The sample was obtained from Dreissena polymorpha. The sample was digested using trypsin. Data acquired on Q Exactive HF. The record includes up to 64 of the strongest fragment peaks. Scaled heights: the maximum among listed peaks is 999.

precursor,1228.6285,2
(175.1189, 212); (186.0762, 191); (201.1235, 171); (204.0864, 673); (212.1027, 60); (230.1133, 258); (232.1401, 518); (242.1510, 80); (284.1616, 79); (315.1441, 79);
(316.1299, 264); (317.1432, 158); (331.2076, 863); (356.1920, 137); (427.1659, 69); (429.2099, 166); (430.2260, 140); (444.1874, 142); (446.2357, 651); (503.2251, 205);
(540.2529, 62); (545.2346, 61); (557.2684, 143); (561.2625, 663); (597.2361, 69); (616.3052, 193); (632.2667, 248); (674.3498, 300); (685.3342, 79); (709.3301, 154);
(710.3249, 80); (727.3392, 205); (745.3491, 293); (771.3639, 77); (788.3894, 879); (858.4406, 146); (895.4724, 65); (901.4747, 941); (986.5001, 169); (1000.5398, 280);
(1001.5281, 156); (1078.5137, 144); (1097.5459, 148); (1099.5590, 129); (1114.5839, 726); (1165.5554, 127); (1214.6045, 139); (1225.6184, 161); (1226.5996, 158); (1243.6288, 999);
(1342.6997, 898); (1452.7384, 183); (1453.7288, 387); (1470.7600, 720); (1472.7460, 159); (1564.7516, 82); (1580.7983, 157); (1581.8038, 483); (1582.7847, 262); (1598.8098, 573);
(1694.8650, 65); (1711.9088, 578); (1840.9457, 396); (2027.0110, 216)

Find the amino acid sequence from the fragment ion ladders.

Since the precursor at m/z 1228.6285 has charge 2+, its neutral mass is 2455.242 Da.

y series read C-terminus first; origin at water plus a proton (19.018):
y1 175.1189: +156.1011 = R
y2 232.1401: +57.0212 = G
y3 331.2076: +99.0675 = V
y4 446.2357: +115.0281 = D
y5 561.2625: +115.0268 = D
y6 674.3498: +113.0873 = L/I
y7 788.3894: +114.0396 = N
y8 901.4747: +113.0853 = L/I
y9 1000.5398: +99.0651 = V
y10 1114.5839: +114.0441 = N
y11 1243.6288: +129.0449 = E
y12 1342.6997: +99.0709 = V
y13 1470.7600: +128.0603 = Q
y14 1598.8098: +128.0498 = Q
y15 1711.9088: +113.0990 = L/I
y16 1840.9457: +129.0369 = E
y17 2027.0110: +186.0653 = W
The gap from the last y ion to the whole peptide (MH+) is 429.24, which corresponds to unidentified residues

b ladder as read from the N-terminus, with a proton (1.007) as the base:
b2 201.1235: +200.1162 = possibly L/I + S, or T + V (order not shown)
b4 430.2260: +229.1025 = possibly Q + T (order not shown)
b5 616.3052: +186.0792 = W
b6 745.3491: +129.0439 = E
b7 858.4406: +113.0915 = L/I
b8 986.5001: +128.0595 = Q

That gives [gap 200.1162][gap 229.1025]WELQQVENVLNLDDVGR; these steps do not settle the rest. L is written for L/I.

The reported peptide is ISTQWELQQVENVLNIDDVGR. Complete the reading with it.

200.1162 Da is IS, whose residues add up to 200.116.
229.1025 Da is TQ, whose residues add up to 229.106.
Calculated mass 2455.234 Da; observed 2455.242 Da.

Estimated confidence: 99%
Annotation:
- y11, 1243.6288
- y8, 901.4747
- y12, 1342.6997
- y7, 788.3894
- y3, 331.2076
- y10, 1114.5839
- y13, 1470.7600
- y5, 561.2625
- y4, 446.2357
- y15, 1711.9088
- y14, 1598.8098
- y2, 232.1401
- y14-NH3, 1581.8038
- y16, 1840.9457
- y13-NH3, 1453.7288
- y6, 674.3498
- b6, 745.3491
- y9, 1000.5398
- int(WE), 316.1299
- int(TQ), 230.1133
- y17, 2027.0110
- y1, 175.1189
- int(STQW), 503.2251
- b6-H2O, 727.3392
- b5, 616.3052
- y13-H2O, 1452.7384
- b2, 201.1235
- b8, 986.5001
- y4-NH3, 429.2099
- y11-H2O, 1225.6184
- y11-NH3, 1226.5996
- int(STQ), 317.1432
- y14-H2O, 1580.7983
- b9-NH3, 1097.5459
- b7, 858.4406
- int(QWEL), 557.2684
- int(QWE), 444.1874
- b4, 430.2260
- int(QQV), 356.1920
- int(LQ), 242.1510
- int(QW), 315.1441
- b3-H2O, 284.1616
- y7-NH3, 771.3639
- y15-NH3, 1694.8650
- int(TQWE), 545.2346
- int(TQ-H2O), 212.1027